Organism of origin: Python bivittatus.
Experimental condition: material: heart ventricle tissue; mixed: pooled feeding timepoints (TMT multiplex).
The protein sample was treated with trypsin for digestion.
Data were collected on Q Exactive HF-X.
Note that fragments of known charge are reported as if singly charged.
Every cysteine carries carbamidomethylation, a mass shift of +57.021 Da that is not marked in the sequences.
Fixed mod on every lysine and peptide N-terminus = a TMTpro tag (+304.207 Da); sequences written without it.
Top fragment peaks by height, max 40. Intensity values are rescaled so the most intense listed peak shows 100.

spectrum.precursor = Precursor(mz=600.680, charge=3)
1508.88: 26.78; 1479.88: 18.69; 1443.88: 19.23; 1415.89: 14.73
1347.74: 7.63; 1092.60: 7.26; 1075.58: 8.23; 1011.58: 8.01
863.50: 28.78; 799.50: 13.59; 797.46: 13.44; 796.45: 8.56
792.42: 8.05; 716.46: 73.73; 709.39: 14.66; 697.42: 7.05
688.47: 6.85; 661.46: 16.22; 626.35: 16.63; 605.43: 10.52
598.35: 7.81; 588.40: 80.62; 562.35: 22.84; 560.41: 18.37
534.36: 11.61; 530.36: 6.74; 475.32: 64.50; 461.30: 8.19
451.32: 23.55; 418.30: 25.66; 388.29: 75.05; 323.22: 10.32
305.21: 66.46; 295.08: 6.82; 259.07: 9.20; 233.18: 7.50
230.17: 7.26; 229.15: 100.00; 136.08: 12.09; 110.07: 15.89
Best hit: LGLQM[+15.9949]M[+15.9949]EKPL (very high)
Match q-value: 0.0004
Protein match: Transmembrane protein 14C (LOC103059846, A0A9F2WCR4)
Location: 186-195
Organism: Python bivittatus
Neutral mass: 1799.018 Da
Stretches of unproven order: M6-E7, P9-L10
Annotated peaks: y2 at 229.15; internal M[+15.9949]M[+15.9949] at 295.08; tag ion at 305.21; b1 at 418.30; b2 at 475.32; internal KP at 530.36; internal EK-CO at 534.36; a3 at 560.41; internal EK at 562.35; b3 at 588.40; y3 at 661.46; a4 at 688.47; internal M[+15.9949]EK at 709.39; b4 at 716.46; b5-CH4SO at 799.50; b5 at 863.50; b7-CH4SO at 1075.58